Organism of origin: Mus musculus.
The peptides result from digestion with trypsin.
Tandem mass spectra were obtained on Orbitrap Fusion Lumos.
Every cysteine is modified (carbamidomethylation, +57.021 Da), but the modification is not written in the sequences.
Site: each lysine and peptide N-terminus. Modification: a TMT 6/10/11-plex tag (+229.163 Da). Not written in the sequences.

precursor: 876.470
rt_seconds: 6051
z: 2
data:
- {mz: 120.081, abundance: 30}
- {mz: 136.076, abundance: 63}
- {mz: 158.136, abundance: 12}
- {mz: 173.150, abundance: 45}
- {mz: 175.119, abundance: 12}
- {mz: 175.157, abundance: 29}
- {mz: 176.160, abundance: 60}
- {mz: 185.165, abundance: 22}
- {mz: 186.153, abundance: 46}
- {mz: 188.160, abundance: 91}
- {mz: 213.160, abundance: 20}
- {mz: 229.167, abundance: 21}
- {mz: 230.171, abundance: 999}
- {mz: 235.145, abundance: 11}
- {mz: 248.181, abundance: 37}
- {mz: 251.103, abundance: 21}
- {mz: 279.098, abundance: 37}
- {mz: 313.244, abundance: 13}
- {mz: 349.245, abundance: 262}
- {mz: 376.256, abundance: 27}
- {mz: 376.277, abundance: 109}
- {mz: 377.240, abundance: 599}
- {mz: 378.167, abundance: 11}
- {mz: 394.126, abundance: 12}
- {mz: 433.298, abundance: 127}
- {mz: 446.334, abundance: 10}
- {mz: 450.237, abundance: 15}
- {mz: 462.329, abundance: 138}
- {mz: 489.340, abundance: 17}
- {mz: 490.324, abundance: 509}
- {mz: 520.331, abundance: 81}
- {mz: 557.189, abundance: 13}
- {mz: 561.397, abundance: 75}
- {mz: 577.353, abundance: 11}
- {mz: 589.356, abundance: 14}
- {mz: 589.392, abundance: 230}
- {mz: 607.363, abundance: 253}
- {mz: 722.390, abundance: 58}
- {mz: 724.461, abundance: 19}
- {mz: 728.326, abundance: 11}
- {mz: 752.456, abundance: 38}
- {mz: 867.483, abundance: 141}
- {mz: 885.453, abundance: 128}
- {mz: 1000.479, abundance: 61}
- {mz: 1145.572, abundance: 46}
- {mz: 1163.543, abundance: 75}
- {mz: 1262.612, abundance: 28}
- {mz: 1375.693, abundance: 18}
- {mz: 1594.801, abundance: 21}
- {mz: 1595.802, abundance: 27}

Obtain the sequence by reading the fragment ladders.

Precursor m/z = 876.470, charge = 2+, neutral mass = 1750.925 Da.

From a start of water plus a proton (19.018), the y ions read from the C-terminal end:
y1 376.277: +357.259 = K(+229.16)
y2 433.298: +57.021 = G
y3 520.331: +87.033 = S
y4 607.363: +87.032 = S
y5 722.390: +115.027 = D
y6 885.453: +163.063 = Y
y7 1000.479: +115.026 = D
y8 1163.543: +163.064 = Y
y9 1262.612: +99.069 = V
y10 1375.693: +113.081 = L/I
Subtracting the last y ion from MH+: 376.24 = F with the terminal +229.16

b series, read from the N-terminus, beginning at a proton (1.007):
b1 377.240: +376.233 = F with the terminal +229.16
b2 490.324: +113.084 = L/I
b3 589.392: +99.068 = V
b4 752.456: +163.064 = Y
b5 867.483: +115.027 = D
b7 1145.572: +278.089 = perhaps D + Y, or F + M, or M + M(+15.99) (order unknown)

So the match is FLVYDYDSSGK, and its mass works out to 1750.918 Da. The steps do not tell L from I, so the letters chosen there are not shown by the ladders.

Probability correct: 99%
Fragment annotation: 376.28: y1, 433.30: y2, 520.33: y3, 607.36: y4, 722.39: y5, 885.45: y6, 1000.48: y7, 1163.54: y8, 1262.61: y9, 1375.69: y10, 377.24: b1, 490.32: b2, 589.39: b3, 752.46: b4, 867.48: b5, 1145.57: b7, 589.36: y4-H2O, 349.25: a1, 462.33: a2, 561.40: a3, 724.46: a4, 185.17: internal LV-CO, 213.16: internal LV, 251.10: internal YD-CO, 279.10: internal YD, 378.17: internal VYD, 394.13: internal DYD, 557.19: internal YDYD, 120.08: F immonium, 136.08: Y immonium, 230.17: tag ion